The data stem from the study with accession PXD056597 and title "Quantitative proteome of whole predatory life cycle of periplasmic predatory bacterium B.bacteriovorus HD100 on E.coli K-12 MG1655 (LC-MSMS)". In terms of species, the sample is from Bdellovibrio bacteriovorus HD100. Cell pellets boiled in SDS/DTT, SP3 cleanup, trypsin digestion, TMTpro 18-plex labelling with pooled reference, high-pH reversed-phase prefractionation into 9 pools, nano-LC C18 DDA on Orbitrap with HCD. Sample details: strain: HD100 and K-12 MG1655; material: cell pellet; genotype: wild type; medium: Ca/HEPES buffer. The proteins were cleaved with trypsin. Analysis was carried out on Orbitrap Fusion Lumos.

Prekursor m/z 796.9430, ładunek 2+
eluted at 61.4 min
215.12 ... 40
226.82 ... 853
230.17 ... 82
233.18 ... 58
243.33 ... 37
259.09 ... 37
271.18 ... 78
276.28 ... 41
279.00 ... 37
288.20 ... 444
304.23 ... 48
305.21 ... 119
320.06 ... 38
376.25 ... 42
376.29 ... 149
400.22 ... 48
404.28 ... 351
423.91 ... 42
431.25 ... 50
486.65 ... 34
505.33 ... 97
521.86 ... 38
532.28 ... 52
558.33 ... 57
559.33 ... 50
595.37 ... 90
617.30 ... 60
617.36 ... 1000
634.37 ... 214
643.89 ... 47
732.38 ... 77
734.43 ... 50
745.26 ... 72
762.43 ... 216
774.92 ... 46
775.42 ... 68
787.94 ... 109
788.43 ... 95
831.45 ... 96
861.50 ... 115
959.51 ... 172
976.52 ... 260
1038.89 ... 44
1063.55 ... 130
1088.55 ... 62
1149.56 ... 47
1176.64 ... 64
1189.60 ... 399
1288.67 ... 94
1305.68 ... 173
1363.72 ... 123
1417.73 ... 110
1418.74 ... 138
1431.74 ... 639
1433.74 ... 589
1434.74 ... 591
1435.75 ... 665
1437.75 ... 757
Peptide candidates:
  [TMTpro]-VTEQVDSIEIR, 99%
Modifications: a TMTpro tag on the N-terminus | Chemical formula: C62[13C]7H118N16[15N]2O24 | Bonds covered: 9 of 10 | Protein's organism: Bdellovibrio bacteriovorus | Neutral mass: 1591.871 Da
Peak identities:
271.18	y2-17
288.20	y2
305.21	whole tag
376.29	a1
400.22	y3-17
404.28	b1
505.33	b2
617.36	y5
634.37	b3
732.38	y6
734.43	a4
762.43	b4
787.94	p-18(2+)
788.43	p-17(2+)
831.45	y7
861.50	b5
959.51	y8
976.52	b6
1063.55	b7
1088.55	y9
1176.64	b8
1189.60	y10
1305.68	b9